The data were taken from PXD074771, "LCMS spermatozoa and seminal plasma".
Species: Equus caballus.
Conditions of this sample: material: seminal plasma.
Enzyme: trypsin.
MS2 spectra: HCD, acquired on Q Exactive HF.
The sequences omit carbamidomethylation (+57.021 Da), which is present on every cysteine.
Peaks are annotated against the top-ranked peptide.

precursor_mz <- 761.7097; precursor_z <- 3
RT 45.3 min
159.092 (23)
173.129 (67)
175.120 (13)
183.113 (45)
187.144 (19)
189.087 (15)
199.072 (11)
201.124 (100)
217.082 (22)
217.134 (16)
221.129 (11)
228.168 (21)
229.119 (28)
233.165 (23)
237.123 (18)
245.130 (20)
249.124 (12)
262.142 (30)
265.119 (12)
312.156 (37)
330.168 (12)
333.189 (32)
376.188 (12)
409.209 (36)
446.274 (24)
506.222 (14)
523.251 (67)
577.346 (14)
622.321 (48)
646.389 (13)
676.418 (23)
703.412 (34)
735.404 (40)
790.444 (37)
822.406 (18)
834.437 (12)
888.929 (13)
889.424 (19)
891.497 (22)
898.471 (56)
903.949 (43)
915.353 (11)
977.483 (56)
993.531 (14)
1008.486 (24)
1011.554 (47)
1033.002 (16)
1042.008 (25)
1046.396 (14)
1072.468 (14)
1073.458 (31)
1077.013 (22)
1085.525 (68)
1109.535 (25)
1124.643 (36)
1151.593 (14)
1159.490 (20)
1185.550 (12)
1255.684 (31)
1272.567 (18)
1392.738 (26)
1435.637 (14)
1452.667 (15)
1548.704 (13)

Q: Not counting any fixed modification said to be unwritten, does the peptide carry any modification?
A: No, there is none to report.

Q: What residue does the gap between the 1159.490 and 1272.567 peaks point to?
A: The match is leucine or isoleucine (L/I): gap 113.077, residue mass 113.084.

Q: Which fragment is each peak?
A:
- y2 +DK, 262.142
- y3 +F, 409.209
- y4 +N, 523.251
- y5 +V, 622.321
- y6 +L, 735.404
- y7 +Y, 898.471
- y8 +L, 1011.554
- y9 +I, 1124.643
- y10 +M, 1255.684
- y11 +H, 1392.738
- y15^2, 903.949
- y16^2 +F, 977.483
- y17^2 +E, 1042.008
- y18^2 +S, 1085.525
- b2 +IS, 201.124
- b3 +E, 330.168
- b10, 1159.490
- b11 +I, 1272.567
- b13 +LY, 1548.704
- y4-NH3, 506.222
- y8-H2O, 993.531
- y17-H2O^2, 1033.002
- y18-NH3^2, 1077.013
- b2-H2O, 183.113
- b3-H2O, 312.156
- b14-H2O^2, 822.406
- a2, 173.129
- internal SE-CO, 189.087
- internal SE-H2O, 199.072
- internal SE, 217.082

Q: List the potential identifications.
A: ISEFGNNEHMILYLVNFDK (0.99)